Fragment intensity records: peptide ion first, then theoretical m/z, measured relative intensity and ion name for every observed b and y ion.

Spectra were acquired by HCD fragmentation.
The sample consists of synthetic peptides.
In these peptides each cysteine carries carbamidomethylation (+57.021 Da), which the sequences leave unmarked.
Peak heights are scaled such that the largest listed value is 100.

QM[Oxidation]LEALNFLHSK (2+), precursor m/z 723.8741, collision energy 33
147.113[90%] [y1]
234.145[20%] [y2]
276.101[25%] [b2]
371.204[59%] [y3]
484.288[23%] [y4]
745.399[36%] [y6]
858.483[26%] [y7]
929.520[58%] [y8]
1058.563[100%] [y9]
1171.647[46%] [y10]

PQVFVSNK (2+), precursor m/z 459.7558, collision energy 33
147.113[22%] [y1]
226.119[100%] [b2]
261.156[20%] [y2]
297.666[1%] [y5++]
325.187[28%] [b3]
348.188[45%] [y3]
447.256[21%] [y4]
472.255[15%] [b4]
571.324[4%] [b5]
594.325[29%] [y5]
658.356[2%] [b6]
693.393[43%] [y6]
821.452[16%] [y7]

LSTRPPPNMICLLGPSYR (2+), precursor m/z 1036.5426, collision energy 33
175.119[34%] [y1]
201.123[12%] [b2]
458.272[79%] [b4]
579.289[13%] [y5]
759.384[24%] [y13++]
807.910[37%] [y14++]
1209.612[8%] [y10]
1420.708[22%] [y12]
1493.797[24%] [b13]
1517.760[18%] [y13]
1550.818[16%] [b14]
1614.813[100%] [y14]
1897.966[11%] [b17]

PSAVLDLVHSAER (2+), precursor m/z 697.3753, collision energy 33
175.119[75%] [y1]
185.092[24%] [b2]
256.129[65%] [b3]
304.162[5%] [y2]
355.198[38%] [b4]
375.199[4%] [y3]
462.231[18%] [y4]
463.738[2%] [y8++]
468.282[5%] [b5]
520.280[5%] [y9++]
569.814[5%] [y10++]
583.309[11%] [b6]
599.290[48%] [y5]
605.333[12%] [y11++]
648.849[9%] [y12++]
696.393[3%] [b7]
698.358[47%] [y6]
811.442[42%] [y7]
926.469[74%] [y8]
1039.553[100%] [y9]
1138.621[28%] [y10]
1209.659[20%] [y11]
1296.691[21%] [y12]

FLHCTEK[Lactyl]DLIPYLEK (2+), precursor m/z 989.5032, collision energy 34
147.113[19%] [y1]
261.160[3%] [b2]
276.155[17%] [y2]
389.239[23%] [y3]
398.219[37%] [b3]
552.303[9%] [y4]
649.356[100%] [y5]
762.440[6%] [y6]
851.929[8%] [b13++]
875.524[3%] [y7]
990.551[4%] [y8]
1190.667[2%] [y9]
1319.709[1%] [y10]
1420.757[5%] [y11]

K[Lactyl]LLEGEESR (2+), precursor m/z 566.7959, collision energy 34
175.119[16%] [y1]
262.151[12%] [y2]
314.207[20%] [b2]
391.194[5%] [y3]
410.196[1%] [y7++]
427.292[15%] [b3]
520.236[2%] [y4]
556.334[1%] [b4]
577.258[33%] [y5]
706.300[37%] [y6]
742.398[1%] [b6]
819.384[100%] [y7]
932.468[23%] [y8]

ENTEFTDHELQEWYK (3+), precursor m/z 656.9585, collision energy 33
147.113[66%] [y1]
244.093[30%] [b2]
310.176[80%] [y2]
345.140[9%] [b3]
496.255[39%] [y3]
566.775[57%] [y8++]
624.288[30%] [y9++]
625.298[31%] [y4]
674.812[63%] [y10++]
748.346[100%] [y11++]
753.357[28%] [y5]
812.868[24%] [y12++]
863.391[35%] [y13++]
866.441[47%] [y6]
995.483[49%] [y7]
1132.542[20%] [y8]
1247.569[14%] [y9]
1348.617[12%] [y10]

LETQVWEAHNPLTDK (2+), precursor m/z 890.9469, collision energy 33
147.113[20%] [y1]
243.134[72%] [b2]
262.140[20%] [y2]
344.182[19%] [b3]
363.187[40%] [y3]
472.240[26%] [b4]
476.271[5%] [y4]
512.757[2%] [y9++]
571.309[16%] [b5]
573.324[83%] [y5]
605.796[7%] [y10++]
655.330[6%] [y11++]
687.367[45%] [y6]
719.360[2%] [y12++]
757.388[6%] [b6]
769.884[18%] [y13++]
824.426[37%] [y7]
834.405[4%] [y14++]
886.430[5%] [b7]
895.463[46%] [y8]
957.468[3%] [b8]
1024.506[42%] [y9]
1094.526[7%] [b9]
1208.569[15%] [b10]
1210.585[100%] [y10]
1305.622[2%] [b11]
1309.654[31%] [y11]
1418.706[4%] [b12]
1437.712[6%] [y12]
1538.760[6%] [y13]

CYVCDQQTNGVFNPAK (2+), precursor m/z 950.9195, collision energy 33
147.113[18%] [y1]
218.150[13%] [y2]
315.203[85%] [y3]
324.101[100%] [b2]
423.170[57%] [b3]
429.246[35%] [y4]
576.314[33%] [y5]
583.200[6%] [b4]
675.382[7%] [y6]
698.227[5%] [b5]
732.404[22%] [y7]
826.286[5%] [b6]
846.447[21%] [y8]
947.495[32%] [y9]
954.344[3%] [b7]
1055.392[3%] [b8]
1075.553[18%] [y10]
1203.612[10%] [y11]
1226.457[3%] [b10]
1318.639[22%] [y12]
1478.669[37%] [y13]
1577.738[15%] [y14]